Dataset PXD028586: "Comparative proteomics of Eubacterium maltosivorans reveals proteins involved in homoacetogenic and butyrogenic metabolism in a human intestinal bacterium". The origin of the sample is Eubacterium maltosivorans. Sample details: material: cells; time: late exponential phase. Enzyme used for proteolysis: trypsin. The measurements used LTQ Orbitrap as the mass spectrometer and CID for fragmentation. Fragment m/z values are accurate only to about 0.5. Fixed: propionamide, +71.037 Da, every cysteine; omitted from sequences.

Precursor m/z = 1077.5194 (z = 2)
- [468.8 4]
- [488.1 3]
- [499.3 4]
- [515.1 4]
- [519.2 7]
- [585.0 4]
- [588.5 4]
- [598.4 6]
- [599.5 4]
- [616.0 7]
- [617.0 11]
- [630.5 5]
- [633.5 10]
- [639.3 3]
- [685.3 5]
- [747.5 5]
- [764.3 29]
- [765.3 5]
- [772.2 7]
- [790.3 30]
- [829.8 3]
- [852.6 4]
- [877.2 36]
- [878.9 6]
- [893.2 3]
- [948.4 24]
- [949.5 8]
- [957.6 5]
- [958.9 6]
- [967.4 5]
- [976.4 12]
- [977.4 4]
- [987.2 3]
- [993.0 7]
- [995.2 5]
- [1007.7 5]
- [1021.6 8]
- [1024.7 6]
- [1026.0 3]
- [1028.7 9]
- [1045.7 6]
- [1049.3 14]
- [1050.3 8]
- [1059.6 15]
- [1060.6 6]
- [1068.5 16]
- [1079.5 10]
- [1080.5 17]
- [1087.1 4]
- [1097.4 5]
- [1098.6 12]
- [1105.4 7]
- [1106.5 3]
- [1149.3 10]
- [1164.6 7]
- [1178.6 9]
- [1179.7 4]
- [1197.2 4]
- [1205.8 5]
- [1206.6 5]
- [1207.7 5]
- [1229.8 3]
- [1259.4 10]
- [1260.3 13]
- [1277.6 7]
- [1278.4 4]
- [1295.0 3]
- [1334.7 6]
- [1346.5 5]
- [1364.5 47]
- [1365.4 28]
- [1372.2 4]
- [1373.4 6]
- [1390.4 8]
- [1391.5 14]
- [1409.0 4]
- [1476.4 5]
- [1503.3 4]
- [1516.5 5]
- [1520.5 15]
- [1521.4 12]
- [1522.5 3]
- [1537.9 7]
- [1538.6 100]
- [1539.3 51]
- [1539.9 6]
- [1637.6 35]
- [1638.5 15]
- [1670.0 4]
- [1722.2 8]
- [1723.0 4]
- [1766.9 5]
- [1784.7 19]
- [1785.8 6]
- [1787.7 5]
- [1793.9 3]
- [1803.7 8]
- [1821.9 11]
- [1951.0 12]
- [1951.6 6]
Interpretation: LGAGAFVCGEETALMNSVEGK, 0.99
PTMs: only the fixed ones
Precursor mass error: +5.1 ppm
Share of listed intensity explained: 58%
Bonds covered: 13 of 20
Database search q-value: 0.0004
Source protein: 4Fe-4S dicluster domain-containing protein (CPZ25_017170, A0A4P9CDH4)
Protein's organism: Eubacterium maltosivorans
Neutral mass: 2153.024 Da
Order not shown by the fragments: L1-A5, G9-E10, S17-V18, G20-K21
Peak assignments: y5 at 519.2 | y6 +N at 633.5 | y7 +M at 764.3 | y8 +L at 877.2 | y9 +A at 948.4 | y10 +T at 1049.3 | y11 +E at 1178.6 | y13 +GE at 1364.5 | y14 +C at 1538.6 | y15 +V at 1637.6 | y16 +F at 1784.7 | b8 at 790.3 | b10 +GE at 976.4 | b11 +E at 1105.4 | b13 +TA at 1277.6 | b14 +L at 1390.4 | b18 at 1821.9 | b19 +E at 1951.0 | y13-H2O at 1346.5 | y14-H2O at 1520.5 | b6-H2O at 499.3 | b7-H2O at 598.4 | b8-H2O at 772.2 | b13-H2O at 1259.4 | b18-H2O at 1803.7 | precursor-H2O^2 at 1068.5 | y7+i at 765.3 | y9+i at 949.5 | b10+i at 977.4 | y10+i at 1050.3 | b11+i at 1106.5 | y11+i at 1179.7 | b13+i at 1278.4 | y13+i at 1365.4 | y14-H2O+i at 1521.4 | y15+i at 1638.5 | y16+i at 1785.8